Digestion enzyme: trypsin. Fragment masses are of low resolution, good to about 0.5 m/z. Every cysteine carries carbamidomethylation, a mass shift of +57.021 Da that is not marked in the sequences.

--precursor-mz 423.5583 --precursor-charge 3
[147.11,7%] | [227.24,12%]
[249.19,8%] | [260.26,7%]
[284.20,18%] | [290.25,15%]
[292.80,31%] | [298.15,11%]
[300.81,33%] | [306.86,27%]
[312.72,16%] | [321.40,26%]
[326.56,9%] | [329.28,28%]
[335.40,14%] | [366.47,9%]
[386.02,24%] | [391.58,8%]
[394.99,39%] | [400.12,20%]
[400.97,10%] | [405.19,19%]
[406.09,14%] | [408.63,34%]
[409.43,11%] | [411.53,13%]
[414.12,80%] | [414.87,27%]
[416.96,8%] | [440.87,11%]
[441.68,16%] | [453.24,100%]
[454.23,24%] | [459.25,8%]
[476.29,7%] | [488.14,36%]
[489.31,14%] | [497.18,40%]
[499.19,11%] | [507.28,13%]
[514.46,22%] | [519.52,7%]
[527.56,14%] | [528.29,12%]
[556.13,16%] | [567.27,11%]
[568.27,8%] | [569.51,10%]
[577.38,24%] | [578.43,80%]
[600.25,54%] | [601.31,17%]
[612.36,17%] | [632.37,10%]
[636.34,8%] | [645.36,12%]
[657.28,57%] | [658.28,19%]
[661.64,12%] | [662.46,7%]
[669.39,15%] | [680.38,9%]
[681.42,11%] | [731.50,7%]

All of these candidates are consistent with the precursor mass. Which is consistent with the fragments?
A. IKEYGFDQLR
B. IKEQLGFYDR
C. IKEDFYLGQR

B: IKEQLGFYDR. Series b and y, matched ions: 2 for A, 16 for B and 3 for C.

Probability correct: 99%
Labelled peaks: 290.25 y2 | 453.24 y3 | 600.25 y4 | 300.81 y4(2+) | 657.28 y5 | 329.28 y5(2+) | 514.46 y8(2+) | 578.43 y9(2+) | 499.19 b4 | 612.36 b5 | 306.86 b5(2+) | 669.39 b6 | 335.40 b6(2+) | 408.63 b7(2+) | 386.02 y6(2+) or y9(3+) | 454.23 y3+i | 601.31 y4+i | 658.28 y5+i